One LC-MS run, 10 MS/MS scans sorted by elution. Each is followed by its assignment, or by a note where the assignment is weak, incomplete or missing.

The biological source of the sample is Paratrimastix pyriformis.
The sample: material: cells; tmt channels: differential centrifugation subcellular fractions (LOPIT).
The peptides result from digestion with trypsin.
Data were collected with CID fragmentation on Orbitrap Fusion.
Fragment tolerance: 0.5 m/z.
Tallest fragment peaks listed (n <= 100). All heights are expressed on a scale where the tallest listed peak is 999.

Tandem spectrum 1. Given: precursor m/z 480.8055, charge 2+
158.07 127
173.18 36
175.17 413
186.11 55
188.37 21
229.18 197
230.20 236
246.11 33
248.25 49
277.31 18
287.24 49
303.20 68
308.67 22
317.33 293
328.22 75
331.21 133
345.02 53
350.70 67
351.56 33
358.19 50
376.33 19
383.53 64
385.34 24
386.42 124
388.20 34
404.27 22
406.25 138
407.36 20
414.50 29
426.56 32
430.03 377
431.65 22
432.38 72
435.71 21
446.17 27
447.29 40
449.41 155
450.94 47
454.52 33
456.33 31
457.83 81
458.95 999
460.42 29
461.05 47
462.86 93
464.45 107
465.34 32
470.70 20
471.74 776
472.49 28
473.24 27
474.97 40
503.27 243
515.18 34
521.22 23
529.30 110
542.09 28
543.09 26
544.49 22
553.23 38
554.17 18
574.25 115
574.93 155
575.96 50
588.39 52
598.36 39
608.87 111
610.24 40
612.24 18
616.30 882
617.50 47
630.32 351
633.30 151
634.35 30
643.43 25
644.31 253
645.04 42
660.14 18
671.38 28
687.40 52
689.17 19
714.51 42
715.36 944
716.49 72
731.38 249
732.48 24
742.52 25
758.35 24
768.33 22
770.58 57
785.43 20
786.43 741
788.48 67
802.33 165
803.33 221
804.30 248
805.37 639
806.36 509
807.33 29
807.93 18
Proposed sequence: [TMT6plex]-TTALVAR
Chance of being right: 99%
Modifications: a TMT 6/10/11-plex tag on the N-terminus | Calculated mass: 959.5967 Da | Precursor mass error: -0.2 ppm | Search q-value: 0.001 | Measured neutral mass: 959.596 Da
Ions assigned:
* 175.17 = y1
* 246.11 = y2
* 529.30 = y5
* 630.32 = y6
* 331.21 = b1
* 503.27 = b3
* 616.30 = b4
* 715.36 = b5
* 786.43 = b6
* 158.07 = y1-NH3
* 598.36 = b4-H2O
* 303.20 = a1
* 404.27 = a2
* 471.74 = precursor-H2O 2+
* 716.49 = b5 isotope

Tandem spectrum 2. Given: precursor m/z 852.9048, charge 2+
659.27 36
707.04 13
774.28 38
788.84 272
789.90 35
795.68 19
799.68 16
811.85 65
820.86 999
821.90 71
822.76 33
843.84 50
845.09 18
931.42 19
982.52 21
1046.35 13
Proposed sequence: [TMT6plex]-GGISDDM[Oxidation]M[Oxidation]C[Carbamidomethyl]TK[TMT6plex]
Chance of being right: 60%
Competing matches: another sequence or form (confidence 40%)
Measured neutral mass: 1703.795 Da
Ions assigned:
* 659.27 = b5
* 774.28 = b6
* 843.84 = precursor-H2O 2+

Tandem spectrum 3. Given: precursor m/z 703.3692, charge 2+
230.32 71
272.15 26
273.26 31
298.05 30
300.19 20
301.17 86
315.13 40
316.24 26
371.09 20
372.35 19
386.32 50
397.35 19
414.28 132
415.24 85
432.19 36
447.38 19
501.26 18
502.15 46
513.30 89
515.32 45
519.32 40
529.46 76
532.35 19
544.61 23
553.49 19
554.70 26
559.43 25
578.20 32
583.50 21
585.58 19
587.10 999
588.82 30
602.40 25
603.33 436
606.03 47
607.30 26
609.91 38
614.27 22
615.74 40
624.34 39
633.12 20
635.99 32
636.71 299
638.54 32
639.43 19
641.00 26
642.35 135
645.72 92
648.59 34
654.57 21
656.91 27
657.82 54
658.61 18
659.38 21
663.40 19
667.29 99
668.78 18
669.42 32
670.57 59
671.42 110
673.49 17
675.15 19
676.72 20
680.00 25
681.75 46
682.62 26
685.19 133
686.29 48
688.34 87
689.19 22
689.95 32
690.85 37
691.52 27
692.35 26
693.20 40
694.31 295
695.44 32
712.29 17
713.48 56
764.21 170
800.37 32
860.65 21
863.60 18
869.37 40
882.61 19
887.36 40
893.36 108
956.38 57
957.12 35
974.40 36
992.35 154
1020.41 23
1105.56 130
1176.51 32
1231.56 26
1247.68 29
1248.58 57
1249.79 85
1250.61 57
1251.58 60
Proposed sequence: [TMT6plex]-AIVEASSSPC[Carbamidomethyl]R
Chance of being right: 99%
Modifications: a TMT 6/10/11-plex tag on the N-terminus and carbamidomethylation on C10 | Calculated mass: 1404.7234 Da | Precursor mass error: +0.3 ppm | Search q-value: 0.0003 | Measured neutral mass: 1404.724 Da
Ions assigned:
* 432.19 = y3
* 519.32 = y4
* 693.20 = y6
* 764.21 = y7
* 893.36 = y8
* 992.35 = y9
* 1105.56 = y10
* 301.17 = b1
* 414.28 = b2
* 513.30 = b3
* 642.35 = b4
* 713.48 = b5
* 800.37 = b6
* 1231.56 = b10
* 502.15 = y4-NH3
* 624.34 = b4-H2O
* 869.37 = b7-H2O
* 273.26 = a1
* 386.32 = a2
* 694.31 = precursor-H2O 2+

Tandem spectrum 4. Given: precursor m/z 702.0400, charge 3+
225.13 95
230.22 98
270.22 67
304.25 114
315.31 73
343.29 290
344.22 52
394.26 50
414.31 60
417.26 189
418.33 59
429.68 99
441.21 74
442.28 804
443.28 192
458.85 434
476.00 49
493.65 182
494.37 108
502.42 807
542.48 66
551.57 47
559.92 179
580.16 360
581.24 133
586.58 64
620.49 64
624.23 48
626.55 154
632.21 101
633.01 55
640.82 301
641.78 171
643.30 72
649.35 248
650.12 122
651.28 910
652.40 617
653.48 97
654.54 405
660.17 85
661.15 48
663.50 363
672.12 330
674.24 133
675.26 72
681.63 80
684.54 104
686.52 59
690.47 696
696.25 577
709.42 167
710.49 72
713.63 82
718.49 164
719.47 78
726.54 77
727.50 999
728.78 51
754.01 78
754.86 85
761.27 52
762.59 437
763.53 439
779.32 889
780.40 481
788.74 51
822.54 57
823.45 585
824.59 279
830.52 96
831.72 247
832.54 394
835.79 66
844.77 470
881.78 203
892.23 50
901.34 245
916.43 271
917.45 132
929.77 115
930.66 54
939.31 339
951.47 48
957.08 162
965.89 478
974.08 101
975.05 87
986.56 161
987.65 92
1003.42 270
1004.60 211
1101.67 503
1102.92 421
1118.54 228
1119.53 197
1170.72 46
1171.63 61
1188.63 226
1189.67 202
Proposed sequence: [TMT6plex]-LVPLGNYDSHQAYIER
Chance of being right: 99%
Modifications: a TMT 6/10/11-plex tag on the N-terminus | Calculated mass: 2103.0952 Da | Precursor mass error: +1.4 ppm | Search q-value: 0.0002 | Measured neutral mass: 2103.098 Da
Ions assigned:
* 304.25 = y2
* 417.26 = y3
* 580.16 = y4
* 651.28 = y5
* 779.32 = y6
* 916.43 = y7
* 458.85 = y7 2+
* 1003.42 = y8
* 502.42 = y8 2+
* 1118.54 = y9
* 559.92 = y9 2+
* 831.72 = y14 2+
* 343.29 = b1
* 442.28 = b2
* 709.42 = b5
* 823.45 = b6
* 986.56 = b7
* 1101.67 = b8
* 1188.63 = b9
* 663.50 = b10 2+
* 727.50 = b11 2+
* 844.77 = b13 2+
* 965.89 = b15 2+
* 761.27 = y6-H2O
* 414.31 = a2
* 718.49 = b11-H2O 2+ or y12-NH3 2+
* 696.25 = precursor-H2O 3+
* 418.33 = y3 isotope
* 443.28 = b2 isotope
* 581.24 = y4 isotope
* 710.49 = b5 isotope
* 780.40 = y6 isotope
* 824.59 = b6 isotope
* 917.45 = y7 isotope
* 987.65 = b7 isotope
* 1004.60 = y8 isotope
* 1119.53 = y9 isotope
* 1189.67 = b9 isotope

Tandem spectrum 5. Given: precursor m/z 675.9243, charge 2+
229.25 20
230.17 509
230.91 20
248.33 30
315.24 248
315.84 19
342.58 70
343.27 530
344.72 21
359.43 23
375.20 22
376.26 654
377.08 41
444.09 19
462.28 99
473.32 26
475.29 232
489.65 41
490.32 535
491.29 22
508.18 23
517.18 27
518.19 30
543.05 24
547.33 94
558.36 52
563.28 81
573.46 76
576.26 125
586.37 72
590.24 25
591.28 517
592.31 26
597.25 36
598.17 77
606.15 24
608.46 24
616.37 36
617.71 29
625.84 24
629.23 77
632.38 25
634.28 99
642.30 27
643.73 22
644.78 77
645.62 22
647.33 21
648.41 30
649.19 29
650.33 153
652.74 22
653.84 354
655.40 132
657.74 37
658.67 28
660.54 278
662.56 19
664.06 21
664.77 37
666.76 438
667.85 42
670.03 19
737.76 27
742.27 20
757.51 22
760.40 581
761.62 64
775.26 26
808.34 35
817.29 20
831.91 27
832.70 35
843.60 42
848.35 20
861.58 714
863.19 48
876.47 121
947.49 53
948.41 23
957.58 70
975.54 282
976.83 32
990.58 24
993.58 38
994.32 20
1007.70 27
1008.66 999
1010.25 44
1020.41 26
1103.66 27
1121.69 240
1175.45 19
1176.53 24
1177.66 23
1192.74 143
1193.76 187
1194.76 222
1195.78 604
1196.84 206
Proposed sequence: [TMT6plex]-LFTSPTVK[TMT6plex]
Chance of being right: 99%
Modifications: a TMT 6/10/11-plex tag on the N-terminus and a TMT 6/10/11-plex tag on K8 | Calculated mass: 1349.8324 Da | Precursor mass error: +1.2 ppm | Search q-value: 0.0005 | Measured neutral mass: 1349.834 Da
Ions assigned:
* 376.26 = y1
* 475.29 = y2
* 576.26 = y3
* 760.40 = y5
* 861.58 = y6
* 1008.66 = y7
* 343.27 = b1
* 490.32 = b2
* 591.28 = b3
* 876.47 = b6
* 975.54 = b7
* 558.36 = y3-H2O
* 655.40 = y4-H2O
* 990.58 = y7-H2O
* 757.51 = b5-H2O
* 957.58 = b7-H2O
* 315.24 = a1
* 462.28 = a2
* 563.28 = a3
* 650.33 = a4
* 666.76 = precursor-H2O 2+
* 377.08 = y1 isotope
* 491.29 = b2 isotope
* 592.31 = b3 isotope

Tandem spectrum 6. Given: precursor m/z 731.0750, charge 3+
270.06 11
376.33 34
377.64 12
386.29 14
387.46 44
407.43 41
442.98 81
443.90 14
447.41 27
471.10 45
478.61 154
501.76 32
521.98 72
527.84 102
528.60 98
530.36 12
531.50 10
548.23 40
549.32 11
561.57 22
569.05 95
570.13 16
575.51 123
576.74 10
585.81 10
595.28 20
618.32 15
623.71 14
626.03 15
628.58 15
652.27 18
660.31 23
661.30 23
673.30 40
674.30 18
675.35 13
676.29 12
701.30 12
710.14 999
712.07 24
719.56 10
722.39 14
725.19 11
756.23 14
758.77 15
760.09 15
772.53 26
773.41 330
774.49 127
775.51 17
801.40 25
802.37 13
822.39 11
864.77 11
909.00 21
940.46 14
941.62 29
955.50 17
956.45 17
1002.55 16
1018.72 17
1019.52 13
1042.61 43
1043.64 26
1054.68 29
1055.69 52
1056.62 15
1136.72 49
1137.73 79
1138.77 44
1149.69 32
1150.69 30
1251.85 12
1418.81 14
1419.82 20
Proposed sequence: [TMT6plex]-RPSVWFFPGDPQTAK[TMT6plex]
Chance of being right: 99%
Modifications: a TMT 6/10/11-plex tag on the N-terminus and a TMT 6/10/11-plex tag on K15 | Calculated mass: 2190.1992 Da | Precursor mass error: +1.8 ppm | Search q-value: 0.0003 | Measured neutral mass: 2190.203 Da
Ions assigned:
* 376.33 = y1
* 447.41 = y2
* 773.41 = y5
* 387.46 = y5 2+
* 1042.61 = y8
* 521.98 = y8 2+
* 501.76 = b6 2+
* 1149.69 = b7
* 575.51 = b7 2+
* 1418.81 = b10
* 710.14 = b10 2+
* 774.49 = y5 isotope
* 1043.64 = y8 isotope

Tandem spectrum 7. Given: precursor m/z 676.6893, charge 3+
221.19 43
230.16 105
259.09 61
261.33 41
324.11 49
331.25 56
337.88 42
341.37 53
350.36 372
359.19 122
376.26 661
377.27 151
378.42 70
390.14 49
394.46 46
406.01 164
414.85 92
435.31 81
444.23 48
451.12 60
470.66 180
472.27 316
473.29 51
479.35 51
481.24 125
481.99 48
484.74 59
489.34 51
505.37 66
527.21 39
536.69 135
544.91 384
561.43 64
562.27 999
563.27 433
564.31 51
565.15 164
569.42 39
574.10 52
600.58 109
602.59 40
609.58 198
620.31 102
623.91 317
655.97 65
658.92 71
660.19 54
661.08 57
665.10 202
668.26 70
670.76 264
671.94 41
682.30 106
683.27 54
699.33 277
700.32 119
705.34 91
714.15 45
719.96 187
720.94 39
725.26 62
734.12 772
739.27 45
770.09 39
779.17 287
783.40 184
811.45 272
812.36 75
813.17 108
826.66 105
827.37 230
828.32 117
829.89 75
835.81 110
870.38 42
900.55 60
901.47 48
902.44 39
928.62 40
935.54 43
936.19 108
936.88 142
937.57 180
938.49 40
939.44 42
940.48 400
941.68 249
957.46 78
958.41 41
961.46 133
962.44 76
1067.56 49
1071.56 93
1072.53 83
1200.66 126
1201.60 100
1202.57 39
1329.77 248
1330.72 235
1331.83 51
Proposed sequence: [TMT6plex]-EIPIEEMEEHWK[TMT6plex]
Chance of being right: 99%
Modifications: a TMT 6/10/11-plex tag on the N-terminus and a TMT 6/10/11-plex tag on K12 | Calculated mass: 2027.0440 Da | Precursor mass error: +1.0 ppm | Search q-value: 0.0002 | Measured neutral mass: 2027.046 Da
Ions assigned:
* 376.26 = y1
* 562.27 = y2
* 699.33 = y3
* 350.36 = y3 2+
* 414.85 = y4 2+
* 957.46 = y5
* 544.91 = y6 2+
* 609.58 = y7 2+
* 779.17 = y10 2+
* 835.81 = y11 2+
* 359.19 = b1
* 472.27 = b2
* 569.42 = b3
* 811.45 = b5
* 940.48 = b6
* 470.66 = b6 2+
* 1071.56 = b7
* 1200.66 = b8
* 734.12 = b10 2+
* 939.44 = y5-H2O
* 331.25 = a1
* 444.23 = a2
* 682.30 = b4 or y3-NH3
* 670.76 = precursor-H2O 3+
* 377.27 = y1 isotope
* 473.29 = b2 isotope
* 563.27 = y2 isotope
* 700.32 = y3 isotope
* 812.36 = b5 isotope
* 941.68 = b6 isotope
* 958.41 = y5 isotope
* 1201.60 = b8 isotope

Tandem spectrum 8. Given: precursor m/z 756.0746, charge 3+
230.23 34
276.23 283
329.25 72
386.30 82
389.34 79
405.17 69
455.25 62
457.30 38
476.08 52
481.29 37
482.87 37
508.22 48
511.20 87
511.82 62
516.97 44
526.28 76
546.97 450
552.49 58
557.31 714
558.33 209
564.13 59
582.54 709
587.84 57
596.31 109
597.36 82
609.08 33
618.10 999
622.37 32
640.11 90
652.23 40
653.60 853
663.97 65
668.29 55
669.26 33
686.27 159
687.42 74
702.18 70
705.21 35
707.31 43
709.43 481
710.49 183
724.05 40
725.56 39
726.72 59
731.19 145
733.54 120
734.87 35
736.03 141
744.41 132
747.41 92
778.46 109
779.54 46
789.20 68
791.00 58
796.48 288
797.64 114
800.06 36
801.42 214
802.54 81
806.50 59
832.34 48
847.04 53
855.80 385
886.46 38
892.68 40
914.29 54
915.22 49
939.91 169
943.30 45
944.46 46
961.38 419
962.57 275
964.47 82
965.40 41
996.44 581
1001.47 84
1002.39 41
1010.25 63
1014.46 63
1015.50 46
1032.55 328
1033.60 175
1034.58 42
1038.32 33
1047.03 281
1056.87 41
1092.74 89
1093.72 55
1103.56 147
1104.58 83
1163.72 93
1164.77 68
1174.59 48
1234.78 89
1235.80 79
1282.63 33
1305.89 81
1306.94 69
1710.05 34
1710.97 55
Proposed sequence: [TMT6plex]-VGPLLSPAGAAAAC[Carbamidomethyl]DEPALTR
Chance of being right: 99%
Modifications: a TMT 6/10/11-plex tag on the N-terminus and carbamidomethylation on C14 | Calculated mass: 2265.1990 Da | Precursor mass error: +1.3 ppm | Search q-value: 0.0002 | Measured neutral mass: 2265.202 Da
Ions assigned:
* 276.23 = y2
* 389.34 = y3
* 557.31 = y5
* 686.27 = y6
* 801.42 = y7
* 961.38 = y8
* 481.29 = y8 2+
* 1032.55 = y9
* 1103.56 = y10
* 1174.59 = y11
* 587.84 = y11 2+
* 736.03 = y15 2+
* 329.25 = b1
* 386.30 = b2
* 596.31 = b4
* 709.43 = b5
* 796.48 = b6
* 964.47 = b8
* 1092.74 = b10
* 546.97 = b10 2+
* 1163.72 = b11
* 582.54 = b11 2+
* 1234.78 = b12
* 618.10 = b12 2+
* 1305.89 = b13
* 653.60 = b13 2+
* 733.54 = b14 2+
* 791.00 = b15 2+
* 855.80 = b16 2+
* 939.91 = b18 2+
* 996.44 = b19 2+
* 1047.03 = b20 2+
* 668.29 = y6-H2O
* 944.46 = y8-NH3
* 1014.46 = y9-H2O
* 778.46 = b6-H2O
* 455.25 = a3
* 558.33 = y5 isotope
* 710.49 = b5 isotope
* 797.64 = b6 isotope
* 802.54 = y7 isotope
* 962.57 = y8 isotope
* 965.40 = b8 isotope
* 1033.60 = y9 isotope
* 1093.72 = b10 isotope
* 1104.58 = y10 isotope
* 1164.77 = b11 isotope
* 1235.80 = b12 isotope
* 1306.94 = b13 isotope

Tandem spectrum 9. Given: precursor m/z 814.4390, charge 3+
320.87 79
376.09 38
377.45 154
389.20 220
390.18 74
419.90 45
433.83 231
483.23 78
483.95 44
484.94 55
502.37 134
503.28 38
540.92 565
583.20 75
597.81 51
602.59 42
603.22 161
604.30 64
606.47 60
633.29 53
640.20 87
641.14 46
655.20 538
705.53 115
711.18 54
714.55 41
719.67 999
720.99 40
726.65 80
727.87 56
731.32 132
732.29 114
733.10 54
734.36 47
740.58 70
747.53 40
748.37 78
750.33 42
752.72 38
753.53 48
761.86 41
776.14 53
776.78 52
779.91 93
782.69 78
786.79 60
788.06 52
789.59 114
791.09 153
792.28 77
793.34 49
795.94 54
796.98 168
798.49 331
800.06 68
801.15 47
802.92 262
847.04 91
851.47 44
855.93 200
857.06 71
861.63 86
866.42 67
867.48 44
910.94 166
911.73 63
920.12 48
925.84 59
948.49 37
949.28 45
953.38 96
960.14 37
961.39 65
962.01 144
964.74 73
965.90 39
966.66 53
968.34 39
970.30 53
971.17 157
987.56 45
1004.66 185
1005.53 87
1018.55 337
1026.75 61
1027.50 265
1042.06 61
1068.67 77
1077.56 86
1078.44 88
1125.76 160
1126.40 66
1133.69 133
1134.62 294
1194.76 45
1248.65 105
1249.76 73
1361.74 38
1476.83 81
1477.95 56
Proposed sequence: [TMT6plex]-LC[Carbamidomethyl]HLLVDLDEWSQTITLR
Chance of being right: 99%
Modifications: a TMT 6/10/11-plex tag on the N-terminus and carbamidomethylation on C2 | Calculated mass: 2440.2987 Da | Precursor mass error: -1.5 ppm | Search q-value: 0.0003 | Measured neutral mass: 2440.295 Da
Ions assigned:
* 389.20 = y3
* 502.37 = y4
* 603.22 = y5
* 731.32 = y6
* 1004.66 = y8
* 1133.69 = y9
* 1248.65 = y10
* 1361.74 = y11
* 1476.83 = y12
* 640.20 = b3
* 753.53 = b4
* 377.45 = b4 2+
* 866.42 = b5
* 433.83 = b5 2+
* 540.92 = b7 2+
* 655.20 = b9 2+
* 719.67 = b10 2+
* 855.93 = b12 2+
* 920.12 = b13 2+
* 1027.50 = b15 2+
* 1077.56 = b16 2+
* 987.56 = y8-NH3
* 847.04 = b12-H2O 2+
* 910.94 = b13-H2O 2+
* 390.18 = y3 isotope
* 604.30 = y5 isotope
* 641.14 = b3 isotope
* 867.48 = b5 isotope
* 1005.53 = y8 isotope
* 1249.76 = y10 isotope
* 1477.95 = y12 isotope

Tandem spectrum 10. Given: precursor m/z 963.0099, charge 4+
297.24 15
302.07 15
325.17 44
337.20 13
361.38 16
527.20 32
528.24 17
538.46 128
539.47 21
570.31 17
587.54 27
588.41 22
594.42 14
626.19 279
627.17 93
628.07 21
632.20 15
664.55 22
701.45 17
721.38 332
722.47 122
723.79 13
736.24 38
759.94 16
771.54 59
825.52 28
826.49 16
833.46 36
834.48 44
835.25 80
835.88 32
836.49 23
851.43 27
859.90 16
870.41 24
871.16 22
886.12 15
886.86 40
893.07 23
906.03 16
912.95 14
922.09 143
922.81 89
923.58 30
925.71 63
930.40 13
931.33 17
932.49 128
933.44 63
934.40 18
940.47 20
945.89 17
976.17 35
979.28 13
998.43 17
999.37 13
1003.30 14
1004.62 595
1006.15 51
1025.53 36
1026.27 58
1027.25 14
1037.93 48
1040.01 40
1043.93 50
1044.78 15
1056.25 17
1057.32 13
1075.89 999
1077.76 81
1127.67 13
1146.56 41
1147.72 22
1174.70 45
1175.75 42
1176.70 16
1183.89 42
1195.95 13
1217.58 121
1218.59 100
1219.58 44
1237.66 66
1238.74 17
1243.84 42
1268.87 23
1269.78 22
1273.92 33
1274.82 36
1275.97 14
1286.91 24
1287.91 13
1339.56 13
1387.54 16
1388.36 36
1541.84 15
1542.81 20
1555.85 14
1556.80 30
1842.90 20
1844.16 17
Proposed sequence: [Acetyl]-MQPQVPQFGAMPQM[Oxidation]AAAPVAAPVAGAVVPGSLPTFK[TMT6plex]
Chance of being right: 50%
Competing matches: [Acetyl]-MQPQVPQFGAM[Oxidation]PQMAAAPVAAPVAGAVVPGSLPTFK[TMT6plex] (confidence 50%)
The fragments leave the site open.
Measured neutral mass: 3848.010 Da
Ions assigned (top candidate):
* 721.38 = y4
* 834.48 = y5
* 538.46 = y8 2+
* 1174.70 = y9
* 1273.92 = y10
* 835.25 = y15 2+
* 527.20 = b4
* 626.19 = b5
* 851.43 = b7
* 922.09 = b17 2+
* 833.46 = b7-H2O
* 627.17 = b5 isotope
* 722.47 = y4 isotope
* 1175.75 = y9 isotope